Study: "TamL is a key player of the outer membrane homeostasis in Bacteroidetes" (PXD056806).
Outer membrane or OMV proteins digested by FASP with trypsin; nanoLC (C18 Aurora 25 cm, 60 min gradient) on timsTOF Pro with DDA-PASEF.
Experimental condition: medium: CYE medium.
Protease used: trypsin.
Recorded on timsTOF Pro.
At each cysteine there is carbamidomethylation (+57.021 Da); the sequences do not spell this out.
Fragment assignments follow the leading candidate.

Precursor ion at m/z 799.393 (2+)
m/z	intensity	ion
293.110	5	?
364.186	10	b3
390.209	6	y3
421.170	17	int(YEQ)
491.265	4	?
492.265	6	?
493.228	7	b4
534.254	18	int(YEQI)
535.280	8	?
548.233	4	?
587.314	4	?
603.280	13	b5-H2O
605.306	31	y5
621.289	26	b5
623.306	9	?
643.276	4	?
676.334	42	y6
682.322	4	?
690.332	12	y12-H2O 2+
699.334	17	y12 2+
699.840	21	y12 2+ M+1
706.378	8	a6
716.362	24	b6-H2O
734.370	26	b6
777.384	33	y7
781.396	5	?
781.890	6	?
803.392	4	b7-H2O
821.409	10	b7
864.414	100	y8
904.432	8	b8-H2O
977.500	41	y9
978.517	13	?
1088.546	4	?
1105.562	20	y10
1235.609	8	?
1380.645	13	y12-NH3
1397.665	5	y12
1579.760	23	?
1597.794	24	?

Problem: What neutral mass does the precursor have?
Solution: 1596.771 Da [(m/z − 1.00728) × 2].

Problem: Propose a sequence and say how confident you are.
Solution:
- TVYEQISTANTNTR (almost certain, 99%)

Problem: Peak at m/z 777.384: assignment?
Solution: At m/z 777.384: y7, corresponding to the last 7 residues (TANTNTR), charge 1+.

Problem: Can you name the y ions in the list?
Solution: y3, y5, y6, y7, y8, y9, y10 and y12.